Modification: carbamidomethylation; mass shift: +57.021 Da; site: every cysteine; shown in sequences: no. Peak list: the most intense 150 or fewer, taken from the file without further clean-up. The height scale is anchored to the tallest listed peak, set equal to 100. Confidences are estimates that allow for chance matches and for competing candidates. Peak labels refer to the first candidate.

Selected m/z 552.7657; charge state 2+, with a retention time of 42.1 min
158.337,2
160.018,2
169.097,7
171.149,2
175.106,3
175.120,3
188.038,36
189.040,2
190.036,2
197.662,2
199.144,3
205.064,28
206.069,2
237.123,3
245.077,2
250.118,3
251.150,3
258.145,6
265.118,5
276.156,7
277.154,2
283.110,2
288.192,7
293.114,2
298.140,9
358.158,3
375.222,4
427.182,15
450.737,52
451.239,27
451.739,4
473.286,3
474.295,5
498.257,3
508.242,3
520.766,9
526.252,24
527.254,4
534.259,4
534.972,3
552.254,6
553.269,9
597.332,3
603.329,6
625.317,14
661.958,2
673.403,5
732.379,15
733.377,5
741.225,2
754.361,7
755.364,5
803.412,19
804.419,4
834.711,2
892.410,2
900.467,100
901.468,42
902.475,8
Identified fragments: int(PA) (169.10), int(VV-CO) (171.15), int(VV) (199.14), b2 (205.06), b2 13C (206.07), y2-H2O (258.15), y2 (276.16), int(PAE) (298.14), int(EEV) (358.16), y3 (375.22), int(PAEE) (427.18), y8 2+ (450.74), y8 2+ 13C (451.24), y8 2+ 13C2 (451.74), y4 (474.30), p-CH4SO 2+ (520.77), int(PAEEV) (526.25), int(PAEEV) 13C (527.25), y5 (603.33), int(PAEEVV) (625.32), y6 (732.38), y6 13C (733.38), y7 (803.41), y7 13C (804.42), y8 (900.47), y8 13C (901.47), y8 13C2 (902.48)
Top candidate: GM(ox)PAEEVVEK, 99%
Formula: C46H77N11O18S
Calculated mass: 1103.5169 Da
Error: -0.0 ppm
Matched intensity: 75%
Bond coverage: 7 of 9
Protein's organism: Aquifex aeolicus
Precursor neutral mass: 1103.517 Da
Order taken from the database: G1-M2, E9-K10

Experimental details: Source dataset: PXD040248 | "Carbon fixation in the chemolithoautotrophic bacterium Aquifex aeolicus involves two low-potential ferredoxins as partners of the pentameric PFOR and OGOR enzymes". The biological material was derived from Aquifex aeolicus. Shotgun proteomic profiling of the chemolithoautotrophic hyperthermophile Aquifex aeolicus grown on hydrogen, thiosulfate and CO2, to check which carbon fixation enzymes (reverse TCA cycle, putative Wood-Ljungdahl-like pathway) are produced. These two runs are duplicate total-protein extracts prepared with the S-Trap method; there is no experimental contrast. Sample details: strain: VF5; material: cells; medium: SME mineral medium with thiosulfate under H2/CO2; time: late exponential phase; extract: total protein extract (5% SDS), S-Trap digestion. Proteins were cut into peptides with trypsin. Run on Q Exactive, fragmented with HCD.